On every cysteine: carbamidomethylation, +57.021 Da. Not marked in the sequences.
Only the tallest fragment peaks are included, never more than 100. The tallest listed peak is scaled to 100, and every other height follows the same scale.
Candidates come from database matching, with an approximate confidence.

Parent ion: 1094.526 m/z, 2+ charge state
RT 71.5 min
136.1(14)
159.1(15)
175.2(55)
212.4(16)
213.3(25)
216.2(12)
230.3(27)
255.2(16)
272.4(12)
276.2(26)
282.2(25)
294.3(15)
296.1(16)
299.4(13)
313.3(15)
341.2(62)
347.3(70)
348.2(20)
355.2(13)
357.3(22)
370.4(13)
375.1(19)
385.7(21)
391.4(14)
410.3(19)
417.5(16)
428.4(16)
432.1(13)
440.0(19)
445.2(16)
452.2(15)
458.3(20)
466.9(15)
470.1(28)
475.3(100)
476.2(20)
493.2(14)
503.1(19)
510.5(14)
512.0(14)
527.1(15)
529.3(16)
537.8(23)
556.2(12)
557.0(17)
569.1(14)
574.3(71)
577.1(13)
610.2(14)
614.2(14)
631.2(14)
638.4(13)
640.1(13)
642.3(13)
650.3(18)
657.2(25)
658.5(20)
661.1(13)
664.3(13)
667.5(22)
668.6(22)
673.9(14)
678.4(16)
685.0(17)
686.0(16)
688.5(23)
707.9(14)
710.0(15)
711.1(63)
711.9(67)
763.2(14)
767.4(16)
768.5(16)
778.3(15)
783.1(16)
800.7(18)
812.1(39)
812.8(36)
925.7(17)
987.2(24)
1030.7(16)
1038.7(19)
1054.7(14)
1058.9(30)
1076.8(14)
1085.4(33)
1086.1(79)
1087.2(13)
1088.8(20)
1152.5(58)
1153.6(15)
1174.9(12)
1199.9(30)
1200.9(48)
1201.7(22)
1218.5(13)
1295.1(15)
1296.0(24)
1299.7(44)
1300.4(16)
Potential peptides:
- AGSPDQEGFFNLLTHVQGDR (confidence 99%)
PTMs: none
Formula: C95H142N28O32
Calculated monoisotopic mass: 2187.0345 Da
Backbone bonds with an ion: 14 of 19
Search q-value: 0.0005
Source protein: Purkinje cell protein 2 (Pcp2, P12660)
Location: 2-21
Order not shown by the fragments: E7-F9, L13-H15, G18-D19
Assigned peaks:
  475.3 y4
  574.3 y5
  347.3 y3
  1152.5 y10
  175.2 y1
  1299.7 y11
  1085.4 p-H2O^2
  1058.9 y19^2
  987.2 y17^2
  476.2 y4 isotope
  458.3 y4-NH3
  410.3 b5-H2O
  1038.7 y9
  925.7 y8
  1030.7 y18^2
  428.4 b5
  313.3 b4
  1153.6 y10 isotope
  577.1 y10^2
  556.2 b6
  216.2 b3

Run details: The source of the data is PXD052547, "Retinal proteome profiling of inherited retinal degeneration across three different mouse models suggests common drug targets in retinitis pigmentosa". Source organism: Mus musculus. The study profiles the retinal proteome of three inherited retinal degeneration mouse models (rd10, RhoP23H/WT and Rpe65 knockout) against age- and sex-matched wild-type mice to find shared disease pathways and drug targets in retinitis pigmentosa. Cohorts were raised at two institutions and measured in three facilities with data-dependent or data-independent acquisition. The runs here are P23H heterozygous retinas from one data-dependent acquisition cohort. Conditions of this sample: material: retina; genotype: RhoP23H/WT heterozygous; health: retinitis pigmentosa model (autosomal dominant). Proteins were digested with trypsin. Instrument used: Orbitrap Fusion Lumos. Fragmentation used: HCD. Expect fragment mass errors of up to 0.5 m/z.